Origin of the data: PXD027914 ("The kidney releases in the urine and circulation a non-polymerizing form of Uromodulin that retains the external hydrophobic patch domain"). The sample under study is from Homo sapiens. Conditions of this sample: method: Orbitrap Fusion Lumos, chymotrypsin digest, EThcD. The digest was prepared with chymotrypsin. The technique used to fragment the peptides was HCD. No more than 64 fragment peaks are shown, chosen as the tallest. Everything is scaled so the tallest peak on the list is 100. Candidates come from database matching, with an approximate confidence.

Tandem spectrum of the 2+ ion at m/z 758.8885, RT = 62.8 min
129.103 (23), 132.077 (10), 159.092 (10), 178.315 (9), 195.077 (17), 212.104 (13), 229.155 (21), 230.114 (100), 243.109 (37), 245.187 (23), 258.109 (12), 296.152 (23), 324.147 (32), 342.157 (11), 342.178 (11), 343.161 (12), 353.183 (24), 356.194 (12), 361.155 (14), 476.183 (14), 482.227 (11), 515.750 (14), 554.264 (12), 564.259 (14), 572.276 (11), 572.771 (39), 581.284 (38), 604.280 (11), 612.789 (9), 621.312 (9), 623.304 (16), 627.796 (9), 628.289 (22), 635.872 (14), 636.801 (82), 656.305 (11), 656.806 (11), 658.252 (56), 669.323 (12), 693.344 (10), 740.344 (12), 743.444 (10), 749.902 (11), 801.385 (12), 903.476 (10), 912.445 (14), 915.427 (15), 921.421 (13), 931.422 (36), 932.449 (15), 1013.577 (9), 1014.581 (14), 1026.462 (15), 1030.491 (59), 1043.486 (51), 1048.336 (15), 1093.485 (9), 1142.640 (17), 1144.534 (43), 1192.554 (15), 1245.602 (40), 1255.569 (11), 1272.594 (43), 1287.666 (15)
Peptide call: TQMDKPTEVNQIL - high
PTMs: none
Precursor error: +1.4 ppm
Cleavages seen: 9 of 12
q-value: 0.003
Taxon: Homo sapiens
Order not fixed by the main ion series: T1-Q2, P6-E8
Identified fragments:
y2	245.187
y11	1287.666
b2	230.114
b3	361.155
b4	476.183
b5	604.280
b8	931.422
b9	1030.491
b9(2+)	515.750
b10	1144.534
b10(2+)	572.771
b11	1272.594
b11(2+)	636.801
b12(2+)	693.344
b2-18	212.104
b10-17(2+)	564.259
b11-17	1255.569
b11-18(2+)	627.796
b11-17(2+)	628.289
internal NQ	243.109
internal VNQ	342.178
internal EVN	343.161
internal NQI	356.194
internal PTEVNQ	669.323